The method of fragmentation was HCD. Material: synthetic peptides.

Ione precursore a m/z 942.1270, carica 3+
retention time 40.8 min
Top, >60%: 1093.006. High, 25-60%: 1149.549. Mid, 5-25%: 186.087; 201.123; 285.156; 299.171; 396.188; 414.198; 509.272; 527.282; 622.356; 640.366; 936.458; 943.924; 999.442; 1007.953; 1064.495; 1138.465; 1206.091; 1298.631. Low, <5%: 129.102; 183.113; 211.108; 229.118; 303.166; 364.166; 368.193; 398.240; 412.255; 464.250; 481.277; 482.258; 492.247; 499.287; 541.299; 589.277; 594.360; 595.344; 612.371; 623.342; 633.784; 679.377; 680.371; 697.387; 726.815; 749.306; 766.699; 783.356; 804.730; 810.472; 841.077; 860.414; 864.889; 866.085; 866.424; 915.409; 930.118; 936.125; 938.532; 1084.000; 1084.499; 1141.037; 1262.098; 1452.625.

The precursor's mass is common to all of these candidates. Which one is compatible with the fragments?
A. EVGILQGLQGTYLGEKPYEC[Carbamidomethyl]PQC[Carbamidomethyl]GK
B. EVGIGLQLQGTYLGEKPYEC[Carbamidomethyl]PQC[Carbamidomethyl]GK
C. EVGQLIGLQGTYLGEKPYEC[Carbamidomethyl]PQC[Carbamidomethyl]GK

C - EVGQLIGLQGTYLGEKPYEC[Carbamidomethyl]PQC[Carbamidomethyl]GK.

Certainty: confident
Annotated peaks:
| m/z | ion |
|---|---|
| 364.166 | y3 |
| 589.277 | y5 |
| 749.306 | y6 |
| 1138.465 | y9 |
| 633.784 | y10^2 |
| 1452.625 | y12 |
| 726.815 | y12^2 |
| 783.356 | y13^2 |
| 864.889 | y14^2 |
| 915.409 | y15^2 |
| 943.924 | y16^2 |
| 1007.953 | y17^2 |
| 1064.495 | y18^2 |
| 1093.006 | y19^2 |
| 1149.549 | y20^2 |
| 1206.091 | y21^2 |
| 1298.631 | y23^2 |
| 866.085 | y23^3 |
| 229.118 | b2 |
| 414.198 | b4 |
| 527.282 | b5 |
| 640.366 | b6 |
| 697.387 | b7 |
| 810.472 | b8 |
| 938.532 | b9 |
| 129.102 | y1-H2O |
| 999.442 | y17-NH3^2 |
| 1084.000 | y19-H2O^2 |
| 1084.499 | y19-NH3^2 |
| 1141.037 | y20-NH3^2 |
| 211.108 | b2-H2O |
| 396.188 | b4-H2O |
| 509.272 | b5-H2O |
| 622.356 | b6-H2O |
| 623.342 | b6-NH3 |
| 679.377 | b7-H2O |
| 201.123 | a2 |
| 499.287 | a5 |
| 612.371 | a6 |
| 936.125 | prec-H2O^3 |
| 936.458 | prec-NH3^3 |
| 186.087 | internal GQ |
| 285.156 | internal VGQ |
| 299.171 | internal GQL |
| 398.240 | internal VGQL |
| 412.255 | internal GQLI |
| 866.424 | y23^3 isotope |